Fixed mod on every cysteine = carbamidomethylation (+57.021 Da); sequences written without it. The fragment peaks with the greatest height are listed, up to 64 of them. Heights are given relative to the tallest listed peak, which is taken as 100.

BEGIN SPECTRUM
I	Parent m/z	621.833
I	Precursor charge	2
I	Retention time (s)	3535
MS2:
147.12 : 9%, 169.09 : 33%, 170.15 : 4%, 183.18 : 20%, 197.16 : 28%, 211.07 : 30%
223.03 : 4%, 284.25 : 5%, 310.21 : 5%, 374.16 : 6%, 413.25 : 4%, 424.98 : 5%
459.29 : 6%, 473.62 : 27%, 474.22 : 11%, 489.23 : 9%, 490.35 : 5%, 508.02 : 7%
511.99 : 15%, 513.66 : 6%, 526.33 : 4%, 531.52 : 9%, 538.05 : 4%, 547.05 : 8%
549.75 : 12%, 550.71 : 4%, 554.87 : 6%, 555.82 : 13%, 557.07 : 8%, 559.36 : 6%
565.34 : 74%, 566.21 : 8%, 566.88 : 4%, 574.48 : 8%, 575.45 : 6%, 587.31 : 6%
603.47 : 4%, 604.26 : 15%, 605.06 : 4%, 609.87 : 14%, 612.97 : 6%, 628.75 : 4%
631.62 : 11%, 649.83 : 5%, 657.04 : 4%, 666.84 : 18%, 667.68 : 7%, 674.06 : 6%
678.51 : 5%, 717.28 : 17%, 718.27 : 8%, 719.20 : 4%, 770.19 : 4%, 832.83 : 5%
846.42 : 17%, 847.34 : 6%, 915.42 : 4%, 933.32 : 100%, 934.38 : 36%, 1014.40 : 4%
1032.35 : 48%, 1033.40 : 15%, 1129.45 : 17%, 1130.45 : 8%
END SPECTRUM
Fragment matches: {"y1": 147.12, "y3": 374.16, "y4": 489.23, "y5": 604.26, "y6": 717.28, "y7": 846.42, "y8": 933.32, "y9": 1032.35, "y10": 1129.45, "y10²⁺": 565.34, "b2": 211.07, "b3": 310.21, "b5": 526.33, "y5-NH3": 587.31, "y8-H2O": 915.42, "y9-H2O": 1014.40, "a2": 183.18, "y5 iso1": 605.06, "y6 iso1": 718.27, "y7 iso1": 847.34, "y8 iso1": 934.38, "y9 iso1": 1033.40, "y10 iso1": 1130.45}
Hits: {"LPVSELDDNIK": "very high"}
Modifications: none
Chemical formula: C54H91N13O20
Bond coverage: 9 of 10
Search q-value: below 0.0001
Protein's organism: Filifactor alocis
Precursor neutral mass: 1241.651 Da
Order taken from the database: N9-I10

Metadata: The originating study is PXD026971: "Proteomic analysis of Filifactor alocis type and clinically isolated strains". Species sampled: Filifactor alocis. Conditions of this sample: material: cells; medium: fastidious anaerobe agar; time: 3 days; extract: tryptic digest (PreOmics iST). The peptides result from digestion with trypsin. MS2 spectra: HCD, acquired on Orbitrap Fusion. MS2 resolution: low (0.5 m/z tolerance).